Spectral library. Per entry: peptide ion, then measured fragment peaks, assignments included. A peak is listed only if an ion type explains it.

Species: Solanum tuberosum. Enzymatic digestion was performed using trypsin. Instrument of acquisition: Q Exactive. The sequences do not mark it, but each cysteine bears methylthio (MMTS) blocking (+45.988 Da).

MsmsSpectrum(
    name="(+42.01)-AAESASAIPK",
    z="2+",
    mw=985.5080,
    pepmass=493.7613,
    mz=[102.056, 129.102, 147.112, 226.153, 230.114, 244.166, 246.110, 286.136, 314.133, 383.157, 454.193, 472.200, 515.318, 541.217, 586.354, 612.267, 673.388, 784.421, 802.429, 873.457],
    y=[283, 546, 203, 285, 48, 1000, 29, 23, 137, 91, 70, 18, 86, 60, 69, 22, 226, 39, 52, 17],
    assignment=["imm E", "y1-18", "y1", "y2-18", "int. ASA", "y2", "int. SAS", "a3", "b3", "b4-18", "b5-18", "b5", "y5", "b6-18", "y6", "b7-18", "y7", "y8-18", "y8", "y9"]
)
Match confidence: 0.99

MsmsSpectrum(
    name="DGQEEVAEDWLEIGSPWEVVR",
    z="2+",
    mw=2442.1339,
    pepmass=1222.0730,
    mz=[101.072, 145.063, 159.091, 175.120, 186.089, 229.117, 241.082, 258.108, 259.093, 274.184, 283.107, 300.155, 301.116, 315.130, 340.151, 358.161, 373.253, 387.151, 412.150, 430.157, 444.172, 541.185, 544.241, 559.200, 640.251, 658.266, 711.287, 712.277, 729.304, 768.408, 785.430, 840.331, 858.345, 872.463, 911.471, 929.484, 955.361, 973.374, 1042.569, 1153.600, 1159.454, 1171.611, 1284.697, 1470.774, 1585.801, 1714.849, 1785.880],
    y=[177, 30, 57, 293, 112, 33, 134, 92, 148, 152, 129, 29, 266, 72, 91, 111, 178, 79, 122, 215, 48, 157, 56, 295, 104, 181, 61, 30, 126, 37, 530, 38, 72, 268, 36, 1000, 30, 62, 415, 41, 54, 367, 215, 139, 110, 72, 122],
    assignment=["imm Q", "a2", "imm W", "y1", "int. GQ", "int. EV", "int. EE-18", "int. QE", "int. EE", "y2", "b3-18", "int. EVA", "b3", "int. GQE", "int. EEV-18", "int. EEV", "y3", "int. QEE", "b4-18", "b4", "int. GQEE", "b5-18", "int. EDWL", "b5", "b6-18", "b6", "b7-18", "b7-17", "b7", "y6-17", "y6", "b8-18", "b8", "y7", "y8-18", "y8", "b9-18", "b9", "y9", "y10-18", "b10", "y10", "y11", "y12", "y13", "y14", "y15"]
)
Match confidence: 0.99